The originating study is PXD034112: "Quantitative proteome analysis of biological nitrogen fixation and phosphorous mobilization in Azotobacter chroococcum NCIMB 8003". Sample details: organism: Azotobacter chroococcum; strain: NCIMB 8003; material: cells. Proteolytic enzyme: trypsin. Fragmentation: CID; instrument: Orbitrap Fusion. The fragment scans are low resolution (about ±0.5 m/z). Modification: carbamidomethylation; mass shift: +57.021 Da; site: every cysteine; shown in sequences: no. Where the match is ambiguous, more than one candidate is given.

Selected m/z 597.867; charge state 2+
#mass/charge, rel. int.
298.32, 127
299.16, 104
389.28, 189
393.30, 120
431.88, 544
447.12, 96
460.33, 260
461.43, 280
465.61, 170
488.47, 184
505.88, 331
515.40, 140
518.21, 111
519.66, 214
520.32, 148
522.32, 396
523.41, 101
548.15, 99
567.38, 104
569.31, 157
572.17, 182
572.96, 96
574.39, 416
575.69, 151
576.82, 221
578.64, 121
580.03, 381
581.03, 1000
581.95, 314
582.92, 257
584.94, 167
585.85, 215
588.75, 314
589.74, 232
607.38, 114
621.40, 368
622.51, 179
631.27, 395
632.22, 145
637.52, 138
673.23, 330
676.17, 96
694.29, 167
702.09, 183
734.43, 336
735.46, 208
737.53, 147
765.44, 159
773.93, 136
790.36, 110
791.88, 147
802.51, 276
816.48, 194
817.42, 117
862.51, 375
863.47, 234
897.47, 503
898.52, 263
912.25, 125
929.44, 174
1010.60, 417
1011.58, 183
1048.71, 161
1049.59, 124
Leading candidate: ALLYLVEFVK
P(correct): 0.99
Modifications: none
Elemental formula: C60H95N11O14
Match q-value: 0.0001
Neutral mass: 1193.719 Da
Peak labels: b(3) = 298.32, y(3) = 393.30, b(4) = 461.43, y(8)(2+) = 505.88, y(4) = 522.32, y(4)+i = 523.41, b(5) = 574.39, p-H2O(2+) = 588.75, y(5) = 621.40, y(5)+i = 622.51, y(6) = 734.43, y(6)+i = 735.46, b(7) = 802.51, y(7) = 897.47, y(7)+i = 898.52, y(8) = 1010.60, y(8)+i = 1011.58, b(9) = 1048.71, b(9)+i = 1049.59